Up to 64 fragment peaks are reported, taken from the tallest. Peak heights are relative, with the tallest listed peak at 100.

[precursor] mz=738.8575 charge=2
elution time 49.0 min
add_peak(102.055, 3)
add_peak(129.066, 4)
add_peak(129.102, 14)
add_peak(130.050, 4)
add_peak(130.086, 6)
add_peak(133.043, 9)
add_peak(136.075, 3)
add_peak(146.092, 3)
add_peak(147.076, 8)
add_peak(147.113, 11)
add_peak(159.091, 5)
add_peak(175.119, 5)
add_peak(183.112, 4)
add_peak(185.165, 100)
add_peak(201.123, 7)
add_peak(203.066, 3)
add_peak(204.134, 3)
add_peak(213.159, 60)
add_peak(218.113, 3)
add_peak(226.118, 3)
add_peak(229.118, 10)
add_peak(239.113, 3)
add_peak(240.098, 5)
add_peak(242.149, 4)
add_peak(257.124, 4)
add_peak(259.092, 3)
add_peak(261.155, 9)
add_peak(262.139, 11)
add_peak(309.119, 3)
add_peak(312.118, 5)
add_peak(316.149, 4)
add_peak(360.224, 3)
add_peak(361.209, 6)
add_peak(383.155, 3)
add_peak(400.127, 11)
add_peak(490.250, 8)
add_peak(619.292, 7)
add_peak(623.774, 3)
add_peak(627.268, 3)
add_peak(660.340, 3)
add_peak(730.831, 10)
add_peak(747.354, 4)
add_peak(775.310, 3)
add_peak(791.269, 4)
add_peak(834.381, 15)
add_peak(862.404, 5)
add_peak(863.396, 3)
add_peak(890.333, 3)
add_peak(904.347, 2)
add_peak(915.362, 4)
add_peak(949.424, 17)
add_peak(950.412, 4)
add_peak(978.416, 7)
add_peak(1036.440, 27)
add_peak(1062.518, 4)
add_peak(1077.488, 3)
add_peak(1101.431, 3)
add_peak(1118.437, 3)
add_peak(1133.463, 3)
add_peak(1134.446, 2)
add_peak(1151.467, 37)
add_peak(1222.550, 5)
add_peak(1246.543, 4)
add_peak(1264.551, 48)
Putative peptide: LVLDSDSQEEVDK [confident, 99%]
PTMs: none
Formula: C61H101N15O27
Calculated monoisotopic mass: 1475.6991 Da
Precursor error: +0.9 ppm
Matched intensity: 68%
Backbone bonds with an ion: 10 of 12
Protein match: FAD synthase (FLAD1, A0A671W929)
Position in protein: 302-314
Species: Sparus aurata
Observed mass: 1475.700 Da
Residues the ladder does not order: L1-V2, S5-D6
Interpreted peaks:
| m/z | ion |
|---|---|
| 102.055 | imm. E |
| 129.102 | y1-H2O |
| 130.086 | y1-NH3 |
| 147.113 | y1 |
| 185.165 | a2 |
| 201.123 | LD-CO internal |
| 203.066 | DS internal |
| 213.159 | b2 |
| 229.118 | LD internal |
| 259.092 | EE internal |
| 262.139 | y2 |
| 316.149 | LDS internal |
| 361.209 | y3 |
| 490.250 | y4 |
| 619.292 | y5 |
| 623.774 | y11-H2O^2 |
| 747.354 | y6 |
| 834.381 | y7 |
| 1036.440 | y9 |
| 1133.463 | y10-H2O |
| 1134.446 | y10-NH3 |
| 1151.467 | y10 |
| 1246.543 | y11-H2O |
| 1264.551 | y11 |
Likely interfering peptide: QQC(+57.02)LSSDNWVNK (2+), giving b2 257.124, y2 261.155, y3 360.224, y5 660.340, y7 862.404, y9 1062.518, y10 1222.550

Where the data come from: Sample from Sparus aurata. The digesting enzyme was trypsin. Instrument: Q Exactive.